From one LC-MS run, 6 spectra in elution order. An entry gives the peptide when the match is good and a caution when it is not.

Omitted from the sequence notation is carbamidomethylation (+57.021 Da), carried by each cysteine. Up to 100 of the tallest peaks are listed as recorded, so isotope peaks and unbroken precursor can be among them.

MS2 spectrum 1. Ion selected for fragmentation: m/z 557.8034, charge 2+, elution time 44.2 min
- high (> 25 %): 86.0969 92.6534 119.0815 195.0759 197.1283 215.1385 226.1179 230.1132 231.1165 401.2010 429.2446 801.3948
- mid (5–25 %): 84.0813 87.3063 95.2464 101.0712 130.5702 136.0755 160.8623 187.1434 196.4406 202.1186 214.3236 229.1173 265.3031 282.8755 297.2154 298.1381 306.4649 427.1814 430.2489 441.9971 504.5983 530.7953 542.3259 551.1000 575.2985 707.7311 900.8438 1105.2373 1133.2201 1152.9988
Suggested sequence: LTVPEAEVEK - 0.90
Monoisotopic mass: 1113.5918 Da | Source protein: Bifunctional glutamate/proline--tRNA ligase (EPRS1, A0A671YUF6)
Peak labels:
84.0813 imm(K-NH3)
86.0969 imm(L/I)
187.1434 a_2
197.1283 b_2-H2O
215.1385 b_2
298.1381 internal PEA
401.2010 y_7^2
427.1814 internal PEAE
575.2985 y_5
801.3948 y_7

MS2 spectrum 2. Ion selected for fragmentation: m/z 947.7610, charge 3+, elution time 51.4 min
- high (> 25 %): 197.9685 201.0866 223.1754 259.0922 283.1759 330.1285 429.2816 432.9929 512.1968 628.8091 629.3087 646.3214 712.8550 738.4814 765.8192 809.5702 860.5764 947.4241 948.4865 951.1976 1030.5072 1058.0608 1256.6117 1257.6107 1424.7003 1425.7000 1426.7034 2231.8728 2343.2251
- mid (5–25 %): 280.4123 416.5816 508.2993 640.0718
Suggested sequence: QAAEEMEVEAEEAPAPENGAEETPGKK - 0.60; something else - 0.40
Peak labels:
283.1759 internal PGK
330.1285 internal AEE
429.2816 y_4
512.1968 b_5-NH3
628.8091 y_12^2
629.3087 y_12^2+i
712.8550 y_14^2
1030.5072 y_10
1256.6117 y_12
1257.6107 y_12+i
1424.7003 y_14
1425.7000 y_14+i
1426.7034 y_14+2i

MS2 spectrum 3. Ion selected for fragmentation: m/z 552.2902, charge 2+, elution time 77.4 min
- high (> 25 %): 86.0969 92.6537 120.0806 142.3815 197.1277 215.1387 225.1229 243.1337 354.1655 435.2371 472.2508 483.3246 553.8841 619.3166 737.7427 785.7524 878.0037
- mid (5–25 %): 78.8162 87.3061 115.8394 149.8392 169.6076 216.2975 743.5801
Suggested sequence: EIEIFPAER - 0.90
Monoisotopic mass: 1102.5659 Da | Source protein: Inositol-1-monophosphatase (LOC115570187, A0A671WEN1)
Peak labels:
86.0969 imm(L/I)
120.0806 imm(F)
215.1387 a_2
225.1229 b_2-H2O
243.1337 b_2
354.1655 b_3-H2O
472.2508 y_4
619.3166 y_5

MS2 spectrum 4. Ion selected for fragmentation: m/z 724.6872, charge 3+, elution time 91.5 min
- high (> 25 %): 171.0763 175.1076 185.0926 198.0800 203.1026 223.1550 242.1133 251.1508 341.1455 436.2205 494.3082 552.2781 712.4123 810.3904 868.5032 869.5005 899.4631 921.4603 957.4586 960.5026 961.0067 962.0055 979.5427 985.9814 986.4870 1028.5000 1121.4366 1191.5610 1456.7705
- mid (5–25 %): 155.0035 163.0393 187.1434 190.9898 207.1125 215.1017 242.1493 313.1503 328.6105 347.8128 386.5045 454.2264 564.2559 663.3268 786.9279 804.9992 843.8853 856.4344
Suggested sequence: TTEEELRAEDVSFLQNYK - 0.60; something else - 0.40
Peak labels:
175.1076 a_2
185.0926 b_2-H2O
203.1026 b_2
552.2781 y_4
856.4344 y_14^2
899.4631 y_7

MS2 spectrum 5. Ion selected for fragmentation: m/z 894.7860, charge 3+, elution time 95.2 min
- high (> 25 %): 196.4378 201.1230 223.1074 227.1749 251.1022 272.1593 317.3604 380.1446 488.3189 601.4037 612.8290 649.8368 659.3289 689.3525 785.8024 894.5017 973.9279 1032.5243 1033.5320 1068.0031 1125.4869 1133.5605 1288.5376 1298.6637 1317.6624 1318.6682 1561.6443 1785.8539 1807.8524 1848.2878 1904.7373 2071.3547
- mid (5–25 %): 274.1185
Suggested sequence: TVAQIINHPNYNPSTSDNDISLLR - 0.90
Monoisotopic mass: 2681.3409 Da | Source protein: Zgc:100868 (LOC115576232, A0A671XR18)
Peak labels:
201.1230 b_2
272.1593 b_3
488.3189 y_4
601.4037 y_5
659.3289 y_12^2
1032.5243 y_9
1033.5320 y_9+i
1133.5605 y_10
1317.6624 y_12
1318.6682 y_12+i

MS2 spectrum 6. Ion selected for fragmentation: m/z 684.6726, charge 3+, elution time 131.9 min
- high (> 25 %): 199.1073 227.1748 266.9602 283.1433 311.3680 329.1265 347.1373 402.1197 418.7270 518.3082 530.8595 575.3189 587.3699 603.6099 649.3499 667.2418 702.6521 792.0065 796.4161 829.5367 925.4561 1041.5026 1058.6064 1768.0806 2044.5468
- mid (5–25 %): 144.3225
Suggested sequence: CSVLPLSQNQEFMPFVR - 0.90
Monoisotopic mass: 2050.9969 Da | Source protein: Glycine--tRNA ligase (GARS1, A0A671WEN4)
Peak labels:
329.1265 b_3-H2O
347.1373 b_3
518.3082 y_4
649.3499 y_5
796.4161 y_6
925.4561 y_7

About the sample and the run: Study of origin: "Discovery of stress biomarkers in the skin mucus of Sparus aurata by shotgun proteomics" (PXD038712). Sampled organism(s): Sparus aurata. The sample: material: skin mucus; treatment: hypoxia. Proteins were subjected to digestion with trypsin. Data acquired on Q Exactive.